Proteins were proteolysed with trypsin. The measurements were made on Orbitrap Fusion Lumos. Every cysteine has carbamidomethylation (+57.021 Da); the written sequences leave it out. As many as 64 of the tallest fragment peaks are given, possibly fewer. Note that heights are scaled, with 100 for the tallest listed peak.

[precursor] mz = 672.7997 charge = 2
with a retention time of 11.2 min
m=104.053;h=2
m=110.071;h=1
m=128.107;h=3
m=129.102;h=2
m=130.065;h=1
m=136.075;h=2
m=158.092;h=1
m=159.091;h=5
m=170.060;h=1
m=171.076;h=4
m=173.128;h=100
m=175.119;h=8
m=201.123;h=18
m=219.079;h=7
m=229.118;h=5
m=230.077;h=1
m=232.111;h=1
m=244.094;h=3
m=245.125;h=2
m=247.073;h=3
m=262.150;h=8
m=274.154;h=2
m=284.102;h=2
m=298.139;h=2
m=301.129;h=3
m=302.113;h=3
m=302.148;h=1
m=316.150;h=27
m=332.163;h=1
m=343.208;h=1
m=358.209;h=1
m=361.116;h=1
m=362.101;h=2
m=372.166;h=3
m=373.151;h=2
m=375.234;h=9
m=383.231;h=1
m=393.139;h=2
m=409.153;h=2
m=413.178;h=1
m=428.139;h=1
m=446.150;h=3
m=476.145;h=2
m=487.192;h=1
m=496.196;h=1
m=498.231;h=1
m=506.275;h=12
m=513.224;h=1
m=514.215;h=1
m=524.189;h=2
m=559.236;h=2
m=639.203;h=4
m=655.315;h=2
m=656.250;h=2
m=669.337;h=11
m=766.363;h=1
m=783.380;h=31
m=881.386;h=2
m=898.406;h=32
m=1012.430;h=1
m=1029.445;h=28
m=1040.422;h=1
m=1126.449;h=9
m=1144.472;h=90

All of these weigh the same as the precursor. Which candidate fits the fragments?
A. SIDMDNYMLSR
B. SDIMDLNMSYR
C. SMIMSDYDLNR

A fits best.

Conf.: 99%
Peak identities: 104.053 = imm. M, 136.075 = imm. Y, 158.092 = y1-NH3, 173.128 = a2, 175.119 = y1, 201.123 = b2, 219.079 = int. DM-CO, 229.118 = int. ID, 230.077 = int. DN, 245.125 = y2-NH3, 247.073 = int. DM, 262.150 = y2, 298.139 = b3-H2O, 316.150 = b3, 332.163 = int. MLS, 358.209 = y3-NH3, 361.116 = int. MDN, 362.101 = int. DMD, 375.234 = y3, 393.139 = int. DNY, 409.153 = int. NYM, 476.145 = int. DMDN, 506.275 = y4, 669.337 = y5, 783.380 = y6, 881.386 = y7-NH3, 898.406 = y7, 1012.430 = y8-NH3, 1029.445 = y8, 1144.472 = y9